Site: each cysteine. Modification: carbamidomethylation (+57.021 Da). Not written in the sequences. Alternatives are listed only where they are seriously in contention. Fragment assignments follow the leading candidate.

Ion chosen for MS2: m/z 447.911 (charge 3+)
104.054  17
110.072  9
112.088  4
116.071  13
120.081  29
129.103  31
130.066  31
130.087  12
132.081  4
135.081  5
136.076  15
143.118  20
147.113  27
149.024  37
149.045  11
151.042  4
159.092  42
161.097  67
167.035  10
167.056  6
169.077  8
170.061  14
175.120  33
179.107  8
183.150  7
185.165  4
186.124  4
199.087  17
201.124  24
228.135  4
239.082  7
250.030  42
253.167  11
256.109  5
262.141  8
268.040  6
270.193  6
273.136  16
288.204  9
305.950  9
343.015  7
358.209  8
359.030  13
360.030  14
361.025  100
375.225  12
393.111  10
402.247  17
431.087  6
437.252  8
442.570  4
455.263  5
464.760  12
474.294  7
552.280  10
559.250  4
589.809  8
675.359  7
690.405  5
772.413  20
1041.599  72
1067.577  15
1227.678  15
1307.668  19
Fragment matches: 175.120 = y1 +R | 288.204 = y2 +L | 402.247 = y3 +N | 675.359 = y5 +SW | 772.413 = y6 +P | 464.760 = y7 2+ +R | 1041.599 = y8 +L | 1227.678 = y9 +W | 270.193 = y2-H2O | 273.136 = a2 | 112.088 = R-NH3 immonium | 159.092 = W immonium
Likeliest peptide: NWLRPSWNLR (99%)
Mods: none
Elemental formula: C62H92N20O14
Monoisotopic mass: 1340.7102 Da
Explained intensity: 24%
Bonds covered: 8 of 9
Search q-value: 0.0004
Source protein: Proline-rich protein 11 (Prr11, Q8BHE0)
Taxon: Mus musculus
Neutral mass: 1340.711 Da

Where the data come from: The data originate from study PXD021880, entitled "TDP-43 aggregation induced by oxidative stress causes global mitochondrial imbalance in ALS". Organism: Mus musculus. The enzyme used for digestion was trypsin. The instrument used was Q Exactive HF. These are deconvoluted peaks, so an ion of higher charge, the precursor included, can appear at its 1+ m/z.